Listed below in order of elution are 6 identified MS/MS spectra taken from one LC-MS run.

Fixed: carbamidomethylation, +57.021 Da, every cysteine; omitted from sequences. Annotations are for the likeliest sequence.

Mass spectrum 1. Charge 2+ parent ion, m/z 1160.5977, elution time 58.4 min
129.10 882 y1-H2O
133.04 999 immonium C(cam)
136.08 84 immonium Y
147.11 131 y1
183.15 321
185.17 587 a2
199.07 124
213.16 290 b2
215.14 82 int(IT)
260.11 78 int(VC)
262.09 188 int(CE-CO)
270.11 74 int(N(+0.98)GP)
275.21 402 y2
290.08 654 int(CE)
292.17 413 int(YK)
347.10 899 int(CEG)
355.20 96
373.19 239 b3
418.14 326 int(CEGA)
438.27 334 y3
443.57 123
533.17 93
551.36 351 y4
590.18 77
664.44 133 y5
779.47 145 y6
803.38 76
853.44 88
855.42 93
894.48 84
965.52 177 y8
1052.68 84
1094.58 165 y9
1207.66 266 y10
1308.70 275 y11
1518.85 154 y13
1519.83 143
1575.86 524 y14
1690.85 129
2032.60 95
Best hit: LVCEGAN(+0.98)GPITLEADDILYKK
Estimated probability: 0.85
Next best: anything else, 0.15
Share of listed intensity explained: 84%; Precursor neutral mass: 2319.181 Da

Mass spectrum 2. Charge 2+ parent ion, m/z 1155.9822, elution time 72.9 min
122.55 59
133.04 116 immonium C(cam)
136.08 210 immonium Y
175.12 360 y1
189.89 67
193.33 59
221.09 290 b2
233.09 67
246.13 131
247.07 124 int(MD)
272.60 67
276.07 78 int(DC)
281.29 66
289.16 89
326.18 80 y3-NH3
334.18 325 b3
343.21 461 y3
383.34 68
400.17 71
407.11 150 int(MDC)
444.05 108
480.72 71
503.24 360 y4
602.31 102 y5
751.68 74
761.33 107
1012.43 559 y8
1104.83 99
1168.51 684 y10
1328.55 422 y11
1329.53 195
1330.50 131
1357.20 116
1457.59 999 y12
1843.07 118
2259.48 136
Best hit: YGLMDCIECGVCSYVCPAR at M+1
Estimated probability: 0.99
Next best: none in contention
Share of listed intensity explained: 74%; Precursor neutral mass: 2309.950 Da (M+1 peak)

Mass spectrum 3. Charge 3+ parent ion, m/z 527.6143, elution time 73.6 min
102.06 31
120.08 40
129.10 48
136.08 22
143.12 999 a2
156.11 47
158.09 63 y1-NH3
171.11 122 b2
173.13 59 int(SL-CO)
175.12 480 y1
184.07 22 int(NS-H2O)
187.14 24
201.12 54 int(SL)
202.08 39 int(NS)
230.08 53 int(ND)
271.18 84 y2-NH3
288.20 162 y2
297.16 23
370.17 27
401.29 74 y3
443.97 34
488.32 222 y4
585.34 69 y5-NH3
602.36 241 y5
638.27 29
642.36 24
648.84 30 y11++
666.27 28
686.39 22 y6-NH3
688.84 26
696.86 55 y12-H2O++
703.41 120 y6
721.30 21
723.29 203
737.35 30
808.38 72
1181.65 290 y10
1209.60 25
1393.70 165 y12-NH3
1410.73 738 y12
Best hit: GINDLETLTNSLLR with a sodium ion in place of a proton (+21.982 Da) (unlocalised)
Estimated probability: 0.90
Next best: none in contention
Precursor neutral mass: 1579.821 Da

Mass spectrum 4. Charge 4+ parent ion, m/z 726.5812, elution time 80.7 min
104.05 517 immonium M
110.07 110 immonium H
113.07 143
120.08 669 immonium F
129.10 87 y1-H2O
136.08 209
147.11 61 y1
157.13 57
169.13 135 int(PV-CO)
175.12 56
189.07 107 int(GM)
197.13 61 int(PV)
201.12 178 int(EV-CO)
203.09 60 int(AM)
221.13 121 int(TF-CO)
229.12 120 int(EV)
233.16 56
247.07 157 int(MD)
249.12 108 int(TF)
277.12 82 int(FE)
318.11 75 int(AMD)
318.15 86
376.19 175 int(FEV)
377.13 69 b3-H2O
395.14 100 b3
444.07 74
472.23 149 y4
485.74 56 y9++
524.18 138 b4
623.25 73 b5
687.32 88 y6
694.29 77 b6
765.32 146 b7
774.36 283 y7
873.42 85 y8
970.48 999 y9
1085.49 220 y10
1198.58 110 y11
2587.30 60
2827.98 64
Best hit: CSFEVAAMDLGMGSTFLDPVSSQMGHK at M+1
Estimated probability: 0.99
Next best: none in contention
Share of listed intensity explained: 87%; Precursor neutral mass: 2902.296 Da (M+1 peak)

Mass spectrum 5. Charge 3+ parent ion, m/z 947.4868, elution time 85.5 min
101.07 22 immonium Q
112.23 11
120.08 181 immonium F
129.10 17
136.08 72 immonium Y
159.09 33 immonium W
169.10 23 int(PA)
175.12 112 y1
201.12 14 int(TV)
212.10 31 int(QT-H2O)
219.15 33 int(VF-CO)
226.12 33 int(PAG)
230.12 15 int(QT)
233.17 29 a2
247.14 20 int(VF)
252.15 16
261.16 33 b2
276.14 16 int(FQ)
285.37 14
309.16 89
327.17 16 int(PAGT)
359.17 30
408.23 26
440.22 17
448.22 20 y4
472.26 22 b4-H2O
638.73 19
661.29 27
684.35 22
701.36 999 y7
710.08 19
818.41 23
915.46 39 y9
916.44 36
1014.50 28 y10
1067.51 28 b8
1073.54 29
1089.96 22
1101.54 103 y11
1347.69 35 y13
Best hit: LFQTVEYWPAGTVFVSVVDPGVGTDR at M+1
Estimated probability: 0.90
Next best: none in contention
Share of listed intensity explained: 82%; Precursor neutral mass: 2839.439 Da (M+1 peak)

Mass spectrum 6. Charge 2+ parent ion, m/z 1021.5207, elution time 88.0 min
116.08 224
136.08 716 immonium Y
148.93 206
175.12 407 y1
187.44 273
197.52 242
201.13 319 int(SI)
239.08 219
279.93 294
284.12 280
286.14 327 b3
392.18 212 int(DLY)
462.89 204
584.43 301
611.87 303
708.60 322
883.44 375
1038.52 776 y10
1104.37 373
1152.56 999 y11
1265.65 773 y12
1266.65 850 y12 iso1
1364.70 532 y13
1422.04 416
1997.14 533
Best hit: GDLYDLVLNGYEVASGSIR at M+1
Estimated probability: 0.90
Next best: none in contention
Share of listed intensity explained: 56%; Precursor neutral mass: 2041.027 Da (M+1 peak)

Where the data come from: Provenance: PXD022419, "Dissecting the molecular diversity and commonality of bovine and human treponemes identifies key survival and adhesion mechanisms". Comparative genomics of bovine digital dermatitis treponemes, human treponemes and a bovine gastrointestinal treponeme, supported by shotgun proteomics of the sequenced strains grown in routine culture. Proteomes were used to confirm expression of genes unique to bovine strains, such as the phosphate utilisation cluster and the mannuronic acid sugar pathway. Sample conditions: material: cell pellet. enzyme=trypsin. Spectrometer: Q Exactive.